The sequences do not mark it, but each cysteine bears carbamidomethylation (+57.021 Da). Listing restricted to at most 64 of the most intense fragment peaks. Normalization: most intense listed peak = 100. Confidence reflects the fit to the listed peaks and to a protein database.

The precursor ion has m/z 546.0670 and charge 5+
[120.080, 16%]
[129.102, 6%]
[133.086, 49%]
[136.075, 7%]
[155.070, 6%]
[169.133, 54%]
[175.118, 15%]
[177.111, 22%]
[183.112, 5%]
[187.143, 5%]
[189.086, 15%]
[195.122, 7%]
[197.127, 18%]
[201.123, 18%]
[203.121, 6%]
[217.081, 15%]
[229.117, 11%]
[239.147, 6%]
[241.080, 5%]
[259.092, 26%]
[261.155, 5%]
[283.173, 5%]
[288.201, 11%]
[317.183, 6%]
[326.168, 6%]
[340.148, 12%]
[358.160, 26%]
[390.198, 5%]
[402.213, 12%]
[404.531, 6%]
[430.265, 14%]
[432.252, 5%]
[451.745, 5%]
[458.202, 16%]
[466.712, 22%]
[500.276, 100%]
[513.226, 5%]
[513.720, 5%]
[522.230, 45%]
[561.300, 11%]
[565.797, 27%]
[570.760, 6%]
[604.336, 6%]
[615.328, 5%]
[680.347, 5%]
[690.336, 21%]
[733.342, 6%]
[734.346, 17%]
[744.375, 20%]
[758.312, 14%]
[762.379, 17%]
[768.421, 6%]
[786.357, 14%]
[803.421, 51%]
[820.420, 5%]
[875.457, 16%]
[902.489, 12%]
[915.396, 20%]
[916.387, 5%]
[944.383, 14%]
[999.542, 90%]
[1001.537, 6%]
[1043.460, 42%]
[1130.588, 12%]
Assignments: immonium Y = 136.075, internal-PV-CO = 169.133, y1 = 175.118, internal-PV = 197.127, internal-VE-CO = 201.123, internal-VE = 229.117, internal-EE-H2O = 241.080, internal-EE = 259.092, internal-PVE = 326.168, internal-VEE-H2O = 340.148, internal-VEE = 358.160, y6++ = 402.213, y3 = 432.252, y7++ = 451.745, b7++ = 458.202, y8++ = 500.276, b8-H2O++ = 513.226, b8-NH3++ = 513.720, b8++ = 522.230, y4 = 561.300, y9++ = 565.797, b9++ = 570.760, y10++ = 615.328, y5 = 690.336, y12++ = 744.375, b6 = 786.357, y6 = 803.421, y7 = 902.489, b7 = 915.396, y8 = 999.542, b8 = 1043.460, y9 = 1130.588
Interpretation: VWAHYEEQPVEEVMPVLEEKER
Probability correct: 99%
PTMs: none; Formula: C122H184N30O39S; Mass error: -2.6 ppm; Intensity explained: 68%

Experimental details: Derived from Homo sapiens. Enzymatic digestion was performed using trypsin. Ion dissociation was performed by HCD.